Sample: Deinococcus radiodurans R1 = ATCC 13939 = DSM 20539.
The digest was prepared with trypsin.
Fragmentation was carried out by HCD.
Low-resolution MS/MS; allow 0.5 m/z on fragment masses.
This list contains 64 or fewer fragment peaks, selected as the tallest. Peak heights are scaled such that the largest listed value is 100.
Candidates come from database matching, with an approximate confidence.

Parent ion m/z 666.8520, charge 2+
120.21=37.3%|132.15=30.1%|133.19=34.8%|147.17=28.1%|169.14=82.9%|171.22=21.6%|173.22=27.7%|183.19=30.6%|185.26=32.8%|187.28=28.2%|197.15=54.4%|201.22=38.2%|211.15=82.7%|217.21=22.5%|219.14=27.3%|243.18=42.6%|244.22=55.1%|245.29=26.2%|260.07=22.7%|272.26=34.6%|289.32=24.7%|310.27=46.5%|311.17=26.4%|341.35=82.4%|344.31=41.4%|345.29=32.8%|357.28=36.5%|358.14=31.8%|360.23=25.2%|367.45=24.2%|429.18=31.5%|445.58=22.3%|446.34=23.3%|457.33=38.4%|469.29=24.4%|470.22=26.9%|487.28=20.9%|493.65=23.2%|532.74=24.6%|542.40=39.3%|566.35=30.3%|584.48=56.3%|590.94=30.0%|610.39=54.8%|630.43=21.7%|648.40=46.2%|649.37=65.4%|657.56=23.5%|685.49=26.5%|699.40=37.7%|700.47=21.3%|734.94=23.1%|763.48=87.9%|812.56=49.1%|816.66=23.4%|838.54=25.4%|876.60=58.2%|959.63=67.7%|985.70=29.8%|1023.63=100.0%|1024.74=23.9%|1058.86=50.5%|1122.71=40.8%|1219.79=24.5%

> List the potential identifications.
IPVFLDSPM[Oxidation]AAR - almost certain

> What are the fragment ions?
- 120.21: imm. F
- 183.19: a2
- 211.15: b2
- 310.27: b3
- 446.34: y4-H2O
- 457.33: b4
- 610.39: y11 2+
- 630.43: y6-H2O
- 648.40: y6
- 685.49: b6
- 763.48: y7
- 876.60: y8
- 1023.63: y9
- 1024.74: y9 13C
- 1122.71: y10
- 1219.79: y11